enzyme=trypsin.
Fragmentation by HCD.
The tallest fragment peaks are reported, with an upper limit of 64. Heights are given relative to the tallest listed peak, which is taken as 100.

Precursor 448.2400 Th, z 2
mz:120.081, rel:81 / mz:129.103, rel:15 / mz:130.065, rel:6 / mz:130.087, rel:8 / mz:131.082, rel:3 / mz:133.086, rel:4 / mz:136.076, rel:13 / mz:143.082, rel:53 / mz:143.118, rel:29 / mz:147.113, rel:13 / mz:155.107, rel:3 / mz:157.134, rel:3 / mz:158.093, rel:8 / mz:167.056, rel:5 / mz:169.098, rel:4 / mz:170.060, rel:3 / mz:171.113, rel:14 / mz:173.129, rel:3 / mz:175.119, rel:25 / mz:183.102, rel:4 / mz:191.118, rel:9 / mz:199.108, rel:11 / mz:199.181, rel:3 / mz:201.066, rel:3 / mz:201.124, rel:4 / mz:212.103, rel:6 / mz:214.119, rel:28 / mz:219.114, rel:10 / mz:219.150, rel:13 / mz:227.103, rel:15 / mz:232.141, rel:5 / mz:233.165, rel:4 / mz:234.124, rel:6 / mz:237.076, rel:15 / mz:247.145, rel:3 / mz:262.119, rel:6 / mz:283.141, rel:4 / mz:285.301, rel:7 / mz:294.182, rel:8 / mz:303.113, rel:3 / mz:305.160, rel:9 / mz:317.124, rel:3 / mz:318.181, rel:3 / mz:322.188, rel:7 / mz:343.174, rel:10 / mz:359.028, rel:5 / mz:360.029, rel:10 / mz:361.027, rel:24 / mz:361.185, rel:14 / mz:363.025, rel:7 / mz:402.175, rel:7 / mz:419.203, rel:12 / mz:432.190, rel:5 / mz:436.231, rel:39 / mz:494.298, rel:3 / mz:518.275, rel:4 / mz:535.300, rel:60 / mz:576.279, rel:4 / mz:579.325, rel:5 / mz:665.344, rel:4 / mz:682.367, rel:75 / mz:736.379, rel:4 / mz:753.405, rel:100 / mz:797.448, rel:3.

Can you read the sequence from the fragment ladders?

The precursor is at m/z 448.2400, its charge is 2+, and its neutral mass is 894.465 Da.

With water plus a proton (19.018) as the starting point, the y ladder from the C-terminus reads:
y1 175.119: +156.101 = R
y2 322.188: +147.069 = F
y3 436.231: +114.043 = N
y4 535.300: +99.069 = V
y5 682.367: +147.067 = F
y6 753.405: +71.038 = A
Spacing between the final y ion and MH+: 142.07 = possibly A + A

b series, read from the N-terminus, starting from a proton (1.007):
b? 143.082: +142.075 = possibly A + A
b? 214.119: +71.037 = A
b? 361.185: +147.066 = F

What the steps support is <gap 142.075>AFVNFR; they leave the rest open.

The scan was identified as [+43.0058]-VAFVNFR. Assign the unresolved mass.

The gap of 142.075 is [+43.0058]-V, calculated 142.074.
The peptide's calculated mass is 894.471 Da.

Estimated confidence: very likely, 90%
Identified fragments: 175.12 is y1, 322.19 is y2, 436.23 is y3, 535.30 is y4, 682.37 is y5, 753.41 is y6, 143.08 is b1, 214.12 is b2, 361.19 is b3, 158.09 is y1-17, 305.16 is y2-17, 419.20 is y3-17, 518.28 is y4-17, 665.34 is y5-17, 736.38 is y6-17, 343.17 is b3-18, 191.12 is int(AF-28), 219.11 is int(AF), 219.15 is int(FV-28), 234.12 is int(NF-28), 247.15 is int(FV), 262.12 is int(NF), 318.18 is int(AFV), 120.08 is imm F